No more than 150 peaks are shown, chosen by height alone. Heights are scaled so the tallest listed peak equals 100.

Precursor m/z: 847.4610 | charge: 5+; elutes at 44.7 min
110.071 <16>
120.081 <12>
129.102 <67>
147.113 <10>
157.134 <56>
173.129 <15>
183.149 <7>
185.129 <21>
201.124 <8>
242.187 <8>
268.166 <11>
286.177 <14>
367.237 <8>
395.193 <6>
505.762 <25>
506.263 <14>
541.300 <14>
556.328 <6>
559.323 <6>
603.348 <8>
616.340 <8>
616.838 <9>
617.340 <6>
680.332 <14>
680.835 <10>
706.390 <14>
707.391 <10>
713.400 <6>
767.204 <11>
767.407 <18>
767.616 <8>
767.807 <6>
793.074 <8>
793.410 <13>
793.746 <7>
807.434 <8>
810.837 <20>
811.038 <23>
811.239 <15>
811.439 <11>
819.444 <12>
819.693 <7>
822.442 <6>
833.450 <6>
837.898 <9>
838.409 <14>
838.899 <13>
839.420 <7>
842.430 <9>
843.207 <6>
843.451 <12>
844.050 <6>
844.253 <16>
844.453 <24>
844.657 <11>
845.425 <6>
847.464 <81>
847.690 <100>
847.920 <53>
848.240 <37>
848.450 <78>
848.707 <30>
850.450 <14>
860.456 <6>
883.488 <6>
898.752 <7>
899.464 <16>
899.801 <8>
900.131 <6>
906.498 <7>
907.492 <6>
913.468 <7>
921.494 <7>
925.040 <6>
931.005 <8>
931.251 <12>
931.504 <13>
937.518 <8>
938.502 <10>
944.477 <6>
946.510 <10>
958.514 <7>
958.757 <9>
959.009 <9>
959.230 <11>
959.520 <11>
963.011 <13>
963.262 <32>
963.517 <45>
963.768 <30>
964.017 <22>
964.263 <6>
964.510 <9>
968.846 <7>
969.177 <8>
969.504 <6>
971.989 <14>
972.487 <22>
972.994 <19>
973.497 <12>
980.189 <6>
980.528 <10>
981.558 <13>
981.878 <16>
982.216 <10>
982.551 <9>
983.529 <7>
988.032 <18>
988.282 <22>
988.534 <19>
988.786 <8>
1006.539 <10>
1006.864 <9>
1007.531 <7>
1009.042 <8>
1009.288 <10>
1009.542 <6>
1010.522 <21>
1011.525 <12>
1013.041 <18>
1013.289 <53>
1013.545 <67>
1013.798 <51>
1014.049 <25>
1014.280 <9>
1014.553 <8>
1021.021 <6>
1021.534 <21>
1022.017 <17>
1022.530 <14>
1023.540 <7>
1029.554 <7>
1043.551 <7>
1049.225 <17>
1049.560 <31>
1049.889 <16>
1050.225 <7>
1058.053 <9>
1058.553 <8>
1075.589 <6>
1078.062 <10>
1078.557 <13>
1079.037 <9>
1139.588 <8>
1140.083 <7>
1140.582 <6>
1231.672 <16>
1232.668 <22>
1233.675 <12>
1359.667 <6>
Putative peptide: AITVEEVNKLAKEIFGKGEHLNLNILPDHPAAETPPAEK
Chance of being right: 90%
Lower-ranked matches: none close
PTMs: none
Calculated monoisotopic mass: 4232.2481 Da
Precursor mass error: +4.8 ppm
Matched intensity: 24%
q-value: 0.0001
Protein match: Peptidase M16 domain protein (Amuc_0576, B2UPD6)
Taxon: Akkermansia muciniphila
Measured neutral mass: 4232.269 Da
Residues whose order the peaks leave open: A1-I2, V4-E13, I14-L23, P27-D28, A32-T34, P35-E38
Labelled peaks:
y1 147.113
y5 541.300
y8 842.430
y9 913.468
y10 1010.522
y10 2+ 505.762
y13 1359.667
y13 2+ 680.332
y15 2+ 793.410
y16 2+ 850.450
b2 185.129
b3 286.177
b13 2+ 713.400
b24 3+ 883.488
b28 3+ 1029.554
b34 3+ 1231.672
y1-H2O 129.102
b3-H2O 268.166
b4-H2O 367.237
a2 157.134
precursor-NH3 5+ 844.050
precursor 5+ 847.464
int. PPAE 395.193
H immonium 110.071
F immonium 120.081
y10 2+ iso1 506.263
y13 2+ iso1 680.835
precursor-NH3 5+ iso1 844.253
precursor-NH3 5+ iso2 844.453
precursor-NH3 5+ iso3 844.657
y10 iso1 1011.525

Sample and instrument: Source organism: Akkermansia muciniphila ATCC BAA-835. Sample conditions: strain: MucT (ATCC BAA-835); material: cells; medium: basal medium; treatment: vehicle control; time: 21 h. The digest was prepared with trypsin. Spectra from Orbitrap Exploris 480, fragmentation method HCD.